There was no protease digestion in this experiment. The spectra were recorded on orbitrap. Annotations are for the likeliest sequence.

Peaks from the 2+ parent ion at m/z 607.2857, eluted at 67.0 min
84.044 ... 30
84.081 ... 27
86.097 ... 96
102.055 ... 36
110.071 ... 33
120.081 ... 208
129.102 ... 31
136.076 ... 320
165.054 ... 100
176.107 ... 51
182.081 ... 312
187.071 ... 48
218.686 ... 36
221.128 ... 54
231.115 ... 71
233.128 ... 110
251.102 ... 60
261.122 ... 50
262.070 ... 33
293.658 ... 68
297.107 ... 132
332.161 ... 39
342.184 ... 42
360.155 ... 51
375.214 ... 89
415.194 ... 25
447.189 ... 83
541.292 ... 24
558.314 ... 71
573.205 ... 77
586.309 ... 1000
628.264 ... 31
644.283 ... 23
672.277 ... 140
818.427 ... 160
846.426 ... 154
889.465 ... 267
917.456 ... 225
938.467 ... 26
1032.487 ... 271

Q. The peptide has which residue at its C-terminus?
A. It is tyrosine (Y).

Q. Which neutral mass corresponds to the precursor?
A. Evaluating 2 × (m/z − 1.00728) gives 1212.557 Da.

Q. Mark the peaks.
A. 182.081 (y1+ +Y), 297.107 (y2+ +D), 628.264 (y5+ +PYA), 375.214 (b3+ +RAF), 586.309 (b5+ +PN), 293.658 (b5++), 342.184 (b6++ +P), 846.426 (b7+ +Y), 917.456 (b8+ +A), 1032.487 (b9+ +D), 558.314 (a5+), 818.427 (a7+), 889.465 (a8+), 187.071 (int(AD)), 233.128 (int(PY-CO)), 261.122 (int(PY)), 332.161 (int(PYA)), 447.189 (int(PYAD)), 120.081 (Imm-F), 136.076 (Imm-Y)

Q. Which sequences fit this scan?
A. RAFPNPYADY (near certain)

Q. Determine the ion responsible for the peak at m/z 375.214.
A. The ion observed at m/z 375.214 is b3+. It represents the first 3 residues (RAF), charge 1+.

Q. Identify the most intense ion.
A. The signal at m/z 586.309 is annotated b5+: the first 5 residues (RAFPN), charge 1+.

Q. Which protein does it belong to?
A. Glutathione S-transferase LANCL1 (LANCL1, O43813), residues 4 to 13.